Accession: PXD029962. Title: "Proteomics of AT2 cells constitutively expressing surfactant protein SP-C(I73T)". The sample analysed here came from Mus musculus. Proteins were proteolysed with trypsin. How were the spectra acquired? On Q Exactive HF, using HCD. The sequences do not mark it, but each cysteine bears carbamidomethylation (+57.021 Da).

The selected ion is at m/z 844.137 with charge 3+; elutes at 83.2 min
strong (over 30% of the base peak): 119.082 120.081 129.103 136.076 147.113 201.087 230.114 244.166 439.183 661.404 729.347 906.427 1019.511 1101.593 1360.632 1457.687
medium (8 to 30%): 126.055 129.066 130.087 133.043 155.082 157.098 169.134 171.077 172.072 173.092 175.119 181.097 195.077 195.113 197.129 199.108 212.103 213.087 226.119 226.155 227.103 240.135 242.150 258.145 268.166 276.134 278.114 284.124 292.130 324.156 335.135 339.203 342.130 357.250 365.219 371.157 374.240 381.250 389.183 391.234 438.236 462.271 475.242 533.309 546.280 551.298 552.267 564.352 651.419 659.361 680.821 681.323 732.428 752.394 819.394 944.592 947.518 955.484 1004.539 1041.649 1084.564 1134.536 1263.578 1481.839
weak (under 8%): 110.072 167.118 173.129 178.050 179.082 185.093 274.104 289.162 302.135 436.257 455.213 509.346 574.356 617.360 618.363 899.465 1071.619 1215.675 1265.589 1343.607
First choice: AETSPPPVAAKPVALPGSQGTSLNLK
Reliability: 0.90
Other contenders: -
Modified residues: none
Theoretical neutral mass: 2529.3803 Da
Backbone bonds with an ion: 12 of 25
Protein: Cordon-bleu protein-like 1 (Cobll1, Q3UMF0)
Annotation: 147.113 [y1], 374.240 [y3], 244.166 [y4(2+)], 574.356 [y5], 732.428 [y7], 947.518 [y9], 1004.539 [y10], 1101.593 [y11], 551.298 [y11(2+)], 1481.839 [y15], 1071.619 [y22(2+)], 201.087 [b2], 302.135 [b3], 129.103 [y1-H2O], 130.087 [y1-NH3], 1084.564 [y11-NH3], 284.124 [b3-H2O], 371.157 [b4-H2O], 173.092 [a2], 242.150 [internal-VAA], 268.166 [internal-PVA], 339.203 [internal-PVAA], 365.219 [internal-PPVA], 381.250 [internal-PVAL], 391.234 [internal-PPPV], 436.257 [internal-PPVAA], 462.271 [internal-PPPVA], 533.309 [internal-PPPVAA], 564.352 [internal-PPVAAK]
Further peaks fit a co-eluting peptide: TQPPEDISCIAWNR/2 at m/z 843.90, with 175.119 [y1], 230.114 [b2], 289.162 [y2], 475.242 [y3], 546.280 [y4], 659.361 [y5], 819.394 [y6], 906.427 [y7], 1019.511 [y8], 1134.536 [y9], 1263.578 [y10], 1360.632 [y11], 1457.687 [y12]